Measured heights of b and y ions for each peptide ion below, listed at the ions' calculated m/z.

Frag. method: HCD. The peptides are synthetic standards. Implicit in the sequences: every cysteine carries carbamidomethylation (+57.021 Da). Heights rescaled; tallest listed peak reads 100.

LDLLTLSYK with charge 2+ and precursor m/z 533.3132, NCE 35
147.113 (26%) (y1)
229.118 (93%) (b2)
310.176 (23%) (y2)
342.202 (38%) (b3)
397.208 (47%) (y3)
455.286 (2%) (b4)
476.771 (4%) (y8 2+)
510.292 (25%) (y4)
556.334 (3%) (b5)
611.340 (100%) (y5)
724.424 (73%) (y6)
837.508 (77%) (y7)
952.535 (59%) (y8)

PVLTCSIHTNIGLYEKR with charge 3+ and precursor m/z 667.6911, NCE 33
175.119 (36%) (y1)
197.128 (100%) (b2)
303.214 (33%) (y2)
310.213 (16%) (b3)
411.260 (6%) (b4)
432.257 (11%) (y3)
505.260 (4%) (b9 2+)
547.304 (5%) (y9 2+)
562.282 (8%) (b10 2+)
595.320 (13%) (y4)
615.833 (30%) (y10 2+)
658.323 (5%) (b6)
715.891 (9%) (y12 2+)
765.425 (43%) (y6)
785.408 (5%) (b14 2+)
795.906 (19%) (y13 2+)
846.430 (52%) (y14 2+)
878.509 (12%) (y7)
902.972 (98%) (y15 2+)
952.507 (32%) (y16 2+)
992.552 (24%) (y8)
1093.600 (36%) (y9)
1230.659 (26%) (y10)

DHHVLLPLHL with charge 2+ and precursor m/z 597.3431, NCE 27
132.102 (100%) (y1)
253.093 (69%) (b2)
269.161 (49%) (y2)
390.152 (44%) (b3)
471.300 (49%) (y8 2+)
479.298 (52%) (y4)
489.220 (29%) (b4)
531.796 (42%) (b9 2+)
539.830 (63%) (y9 2+)
592.382 (18%) (y5)
602.305 (20%) (b5)
705.466 (30%) (y6)
715.389 (35%) (b6)
804.534 (22%) (y7)
925.525 (21%) (b8)
941.593 (27%) (y8)

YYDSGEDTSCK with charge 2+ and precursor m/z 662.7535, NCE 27
147.113 (2%) (y1)
307.143 (5%) (y2)
327.134 (27%) (b2)
394.175 (6%) (y3)
442.161 (17%) (b3)
495.223 (8%) (y4)
499.690 (1%) (y9 2+)
529.193 (3%) (b4)
581.222 (4%) (y10 2+)
586.214 (1%) (b5)
610.250 (8%) (y5)
715.257 (1%) (b6)
739.293 (6%) (y6)
796.314 (20%) (y7)
830.284 (1%) (b7)
883.346 (32%) (y8)
931.332 (1%) (b8)
998.373 (100%) (y9)
1018.364 (1%) (b9)
1161.436 (15%) (y10)

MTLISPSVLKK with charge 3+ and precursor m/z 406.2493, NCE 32
147.113 (20%) (y1)
194.650 (1%) (y3 2+)
233.095 (27%) (b2)
244.184 (1%) (y4 2+)
275.208 (33%) (y2)
287.700 (1%) (y5 2+)
336.226 (43%) (y6 2+)
346.180 (11%) (b3)
379.742 (20%) (y7 2+)
388.292 (34%) (y3)
436.284 (4%) (y8 2+)
459.264 (3%) (b4)
487.360 (21%) (y4)
543.350 (5%) (y10 2+)
546.296 (4%) (b5)
574.392 (33%) (y5)
671.445 (69%) (y6)
758.477 (100%) (y7)
871.561 (46%) (y8)

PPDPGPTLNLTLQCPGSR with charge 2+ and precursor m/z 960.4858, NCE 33
175.119 (6%) (y1)
195.113 (5%) (b2)
310.140 (99%) (b3)
319.172 (1%) (y3)
407.193 (4%) (b4)
416.225 (31%) (y4)
464.214 (14%) (b5)
576.256 (21%) (y5)
662.314 (2%) (b7)
704.314 (18%) (y6)
728.882 (10%) (y13 2+)
757.393 (6%) (y14 2+)
775.398 (5%) (b8)
805.920 (100%) (y15 2+)
817.398 (19%) (y7)
863.433 (12%) (y16 2+)
889.441 (4%) (b9)
911.959 (28%) (y17 2+)
918.446 (36%) (y8)
1002.525 (4%) (b10)
1031.530 (18%) (y9)
1103.573 (2%) (b11)
1145.573 (32%) (y10)
1216.657 (3%) (b12)
1258.657 (13%) (y11)
1344.716 (3%) (b13)
1359.705 (5%) (y12)
1456.758 (14%) (y13)
1504.746 (2%) (b14)
1513.779 (9%) (y14)
1610.832 (35%) (y15)
1725.859 (2%) (y16)

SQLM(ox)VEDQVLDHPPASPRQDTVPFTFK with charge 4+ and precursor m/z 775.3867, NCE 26
147.113 (6%) (y1)
216.098 (100%) (b2)
294.181 (5%) (y2)
329.182 (28%) (b3)
395.229 (2%) (y3)
476.217 (13%) (b4)
563.298 (5%) (y15 3+)
575.286 (7%) (b5)
608.985 (3%) (y16 3+)
639.350 (6%) (y5)
647.327 (3%) (y17 3+)
668.356 (2%) (y11 2+)
685.022 (3%) (y18 3+)
704.328 (3%) (b6)
718.044 (2%) (y19 3+)
747.391 (3%) (y13 2+)
760.731 (7%) (y20 3+)
795.917 (5%) (y14 2+)
799.073 (12%) (y21 3+)
839.466 (2%) (y7)
842.087 (45%) (y22 3+)
844.444 (30%) (y15 2+)
875.110 (53%) (y23 3+)
912.973 (8%) (y16 2+)
924.122 (41%) (y24 3+)
961.816 (55%) (y25 3+)
970.487 (4%) (y17 2+)
1027.029 (5%) (y18 2+)
1076.563 (2%) (y19 2+)

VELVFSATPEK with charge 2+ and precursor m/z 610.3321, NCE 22
147.113 (2%) (y1)
229.118 (72%) (b2)
276.155 (1%) (y2)
342.202 (55%) (b3)
373.208 (19%) (y3)
390.200 (1%) (y7 2+)
439.735 (1%) (y8 2+)
441.271 (29%) (b4)
474.256 (15%) (y4)
496.277 (10%) (y9 2+)
545.293 (8%) (y5)
560.798 (2%) (y10 2+)
588.339 (8%) (b5)
632.325 (28%) (y6)
675.371 (2%) (b6)
746.408 (3%) (b7)
779.393 (100%) (y7)
847.456 (4%) (b8)
878.462 (42%) (y8)
991.546 (65%) (y9)
1073.551 (1%) (b10)
1120.589 (6%) (y10)

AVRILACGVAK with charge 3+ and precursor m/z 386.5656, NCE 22
147.113 (31%) (y1)
159.113 (25%) (y3 2+)
171.113 (7%) (b2)
218.150 (32%) (y2)
220.653 (5%) (b4 2+)
267.639 (25%) (y5 2+)
277.195 (15%) (b5 2+)
303.157 (15%) (y6 2+)
312.713 (18%) (b6 2+)
317.218 (6%) (y3)
327.214 (15%) (b3)
374.240 (100%) (y4)
440.298 (39%) (b4)
494.292 (85%) (y9 2+)
534.270 (93%) (y5)
543.826 (32%) (y10 2+)
553.382 (62%) (b5)
605.308 (78%) (y6)
624.419 (67%) (b6)
841.471 (6%) (b8)

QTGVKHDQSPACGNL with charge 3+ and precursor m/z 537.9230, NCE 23
132.102 (31%) (y1)
230.114 (4%) (b2)
246.145 (13%) (y2)
287.135 (1%) (b3)
303.166 (6%) (y3)
383.696 (1%) (b7 2+)
386.203 (2%) (b4)
447.725 (1%) (b8 2+)
463.197 (6%) (y4)
491.241 (7%) (b9 2+)
539.767 (2%) (b10 2+)
575.286 (62%) (b11 2+)
631.287 (2%) (y6)
655.301 (40%) (b12 2+)
683.812 (34%) (b13 2+)
691.828 (3%) (y13 2+)
718.319 (5%) (y7)
740.833 (100%) (b14 2+)
766.384 (1%) (b7)
894.443 (1%) (b8)
981.475 (2%) (b9)
1149.565 (1%) (b11)